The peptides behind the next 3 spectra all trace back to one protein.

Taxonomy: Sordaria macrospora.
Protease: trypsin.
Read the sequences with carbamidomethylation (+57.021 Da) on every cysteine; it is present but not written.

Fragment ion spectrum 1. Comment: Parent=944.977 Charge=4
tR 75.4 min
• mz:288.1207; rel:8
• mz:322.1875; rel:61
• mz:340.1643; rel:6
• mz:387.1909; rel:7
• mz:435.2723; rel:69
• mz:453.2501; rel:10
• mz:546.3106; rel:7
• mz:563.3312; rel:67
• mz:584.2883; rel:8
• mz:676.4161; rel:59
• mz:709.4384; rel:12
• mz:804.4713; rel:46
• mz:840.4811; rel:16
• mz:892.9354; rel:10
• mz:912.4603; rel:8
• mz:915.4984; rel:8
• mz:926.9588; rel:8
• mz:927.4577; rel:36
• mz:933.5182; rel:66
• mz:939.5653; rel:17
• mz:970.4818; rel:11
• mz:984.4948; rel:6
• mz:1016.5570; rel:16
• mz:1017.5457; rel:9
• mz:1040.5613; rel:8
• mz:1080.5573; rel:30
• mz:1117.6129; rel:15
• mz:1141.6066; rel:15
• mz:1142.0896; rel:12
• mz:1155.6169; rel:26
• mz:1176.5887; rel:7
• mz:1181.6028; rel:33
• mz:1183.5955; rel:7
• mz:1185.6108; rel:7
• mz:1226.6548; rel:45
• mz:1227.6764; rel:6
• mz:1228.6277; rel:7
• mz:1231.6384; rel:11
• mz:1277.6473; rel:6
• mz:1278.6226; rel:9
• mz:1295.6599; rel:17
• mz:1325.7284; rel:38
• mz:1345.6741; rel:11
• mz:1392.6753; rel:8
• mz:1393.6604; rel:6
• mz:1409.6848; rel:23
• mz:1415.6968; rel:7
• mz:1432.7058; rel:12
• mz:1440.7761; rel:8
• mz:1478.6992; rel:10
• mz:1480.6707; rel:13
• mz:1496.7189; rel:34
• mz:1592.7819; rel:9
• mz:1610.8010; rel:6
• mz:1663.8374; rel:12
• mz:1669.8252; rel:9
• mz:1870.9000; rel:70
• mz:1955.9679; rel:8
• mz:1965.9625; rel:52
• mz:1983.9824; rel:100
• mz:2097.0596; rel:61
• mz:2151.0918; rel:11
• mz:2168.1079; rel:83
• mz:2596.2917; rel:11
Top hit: KKPNQLMVTDAVNDDNSIIALSNNTM(+15.99)EQLQLFR (confident, 99%)
Peak assignments:
b18	1983.9824
b20	2168.1079
b17	1870.9000
y3	435.2723
y4	563.3312
y7	933.5182
y2	322.1875
b19	2097.0596
y5	676.4161
b18-H2O	1965.9625
y6	804.4713
b11	1226.6548
b12	1325.7284
y12	1496.7189
y9	1181.6028
y8	1080.5573
b10	1155.6169
y11	1409.6848
y8-CH4SO	1016.5570
b7	840.4811
b6	709.4384
y10-CH4SO	1231.6384
b20-NH3	2151.0918
b24	2596.2917
int. PNQL	453.2501
y12-H2O	1478.6992
y13-NH3	1592.7819
b15	1669.8252
y10-NH3	1278.6226
y7-H2O	915.4984
b17-H2O++	926.9588
y11-NH3	1392.6753
int. TDA	288.1207
int. PNQLM	584.2883
y4-NH3	546.3106
int. VTDA	387.1909
y10-H2O	1277.6473
int. PNQ	340.1643

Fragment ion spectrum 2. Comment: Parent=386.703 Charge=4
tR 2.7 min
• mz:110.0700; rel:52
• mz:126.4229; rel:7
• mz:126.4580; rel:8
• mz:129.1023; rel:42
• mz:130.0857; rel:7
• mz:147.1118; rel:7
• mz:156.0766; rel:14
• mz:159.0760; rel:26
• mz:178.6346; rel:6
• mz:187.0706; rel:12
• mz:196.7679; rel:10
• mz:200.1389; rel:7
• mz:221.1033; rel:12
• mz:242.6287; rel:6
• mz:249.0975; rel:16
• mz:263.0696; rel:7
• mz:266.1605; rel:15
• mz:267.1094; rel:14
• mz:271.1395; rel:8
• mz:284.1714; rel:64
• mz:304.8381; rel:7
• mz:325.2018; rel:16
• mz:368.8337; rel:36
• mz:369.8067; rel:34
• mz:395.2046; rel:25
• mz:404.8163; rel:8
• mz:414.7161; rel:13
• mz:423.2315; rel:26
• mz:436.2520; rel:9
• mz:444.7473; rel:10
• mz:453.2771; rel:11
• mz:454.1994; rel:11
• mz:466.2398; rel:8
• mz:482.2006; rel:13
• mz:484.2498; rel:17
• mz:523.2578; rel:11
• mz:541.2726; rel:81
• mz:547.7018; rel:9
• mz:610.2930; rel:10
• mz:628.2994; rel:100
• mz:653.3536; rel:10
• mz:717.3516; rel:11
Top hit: KKVNLM(+15.99)DASGAEHK (confident, 99%)
Peak assignments:
y6	628.2994
y5	541.2726
y2	284.1714
H immonium	110.0700
b2++	129.1023
b7++	423.2315
int. AS	159.0760
y3-H2O	395.2046
y4	484.2498
int. EH-H2O	249.0975
y2-H2O	266.1605
int. EH	267.1094
b7-NH3++	414.7161
int. DA	187.0706
y5-H2O	523.2578
b4-NH3	453.2771
y6-H2O	610.2930
y4-H2O	466.2398
y5++	271.1395
y1	147.1118
y1-NH3	130.0857
int. M(+15.99)D	263.0696
y4++	242.6287
b3++	178.6346

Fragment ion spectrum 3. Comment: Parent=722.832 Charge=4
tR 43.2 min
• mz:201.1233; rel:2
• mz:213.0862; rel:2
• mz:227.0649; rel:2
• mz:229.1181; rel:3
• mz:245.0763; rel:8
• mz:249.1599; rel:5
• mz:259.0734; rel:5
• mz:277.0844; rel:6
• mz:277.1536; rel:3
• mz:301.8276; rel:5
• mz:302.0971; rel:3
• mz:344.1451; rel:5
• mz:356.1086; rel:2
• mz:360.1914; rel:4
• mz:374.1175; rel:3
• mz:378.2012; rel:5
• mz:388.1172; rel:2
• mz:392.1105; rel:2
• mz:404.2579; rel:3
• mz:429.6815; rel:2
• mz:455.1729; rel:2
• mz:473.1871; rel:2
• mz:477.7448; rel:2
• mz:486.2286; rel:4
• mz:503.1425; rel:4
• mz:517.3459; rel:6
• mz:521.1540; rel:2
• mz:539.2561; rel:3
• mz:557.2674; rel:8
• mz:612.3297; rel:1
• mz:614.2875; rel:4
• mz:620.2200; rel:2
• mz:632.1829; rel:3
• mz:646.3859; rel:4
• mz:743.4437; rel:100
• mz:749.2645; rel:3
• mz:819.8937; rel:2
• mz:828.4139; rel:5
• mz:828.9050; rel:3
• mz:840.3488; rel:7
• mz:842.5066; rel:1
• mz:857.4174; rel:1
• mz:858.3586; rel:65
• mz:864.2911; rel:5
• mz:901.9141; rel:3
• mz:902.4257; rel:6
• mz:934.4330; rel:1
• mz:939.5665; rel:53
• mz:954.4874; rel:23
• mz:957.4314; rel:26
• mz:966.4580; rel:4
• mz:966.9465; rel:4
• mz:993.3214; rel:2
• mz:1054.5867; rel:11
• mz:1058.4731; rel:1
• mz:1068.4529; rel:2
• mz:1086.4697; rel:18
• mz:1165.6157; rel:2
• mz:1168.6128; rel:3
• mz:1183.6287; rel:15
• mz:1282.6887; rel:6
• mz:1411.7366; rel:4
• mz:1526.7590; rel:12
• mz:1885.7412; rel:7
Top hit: EREAAGEDVEM(+15.99)EDEVEDPVPELTKR (confident, 99%)
Peak assignments:
y6	743.4437
b8	858.3586
y8	939.5665
b9	957.4314
b10	1086.4697
y10	1183.6287
y13	1526.7590
y9	1054.5867
b5	557.2674
int. ED	245.0763
b8-H2O	840.3488
b17-CH4SO	1885.7412
int. EM(+15.99)	277.0844
y11	1282.6887
y4	517.3459
y14++	828.4139
int. EDV	344.1451
int. EM(+15.99)-H2O	259.0734
b6	614.2875
y16++	966.4580
y12	1411.7366
y5	646.3859
b4	486.2286
int. VE	229.1181
y15++	901.9141
int. GED	302.0971
b5-H2O	539.2561
int. EDE	374.1175
y3	404.2579
b8++	429.6815
b10-H2O	1068.4529
int. EM(+15.99)ED	521.1540
int. EDVE	473.1871
int. M(+15.99)ED	392.1105
y14-NH3++	819.8937
int. ED-H2O	227.0649
int. DP	213.0862
y10-H2O	1165.6157
int. EDE-H2O	356.1086
int. VE-CO	201.1233
y7	842.5066
a10	1058.4731

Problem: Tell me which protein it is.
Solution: CDC48 protein (SMACR_00109, A0A8S8ZNS3).

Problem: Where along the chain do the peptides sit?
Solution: KKVNLMDASGAEHK (14-27), KKPNQLMVTDAVNDDNSIIALSNNTMEQLQLFR (41-73), EREAAGEDVEMEDEVEDPVPELTKR (733-757).

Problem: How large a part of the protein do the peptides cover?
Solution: Coverage: 72 of 824 residues, 9%.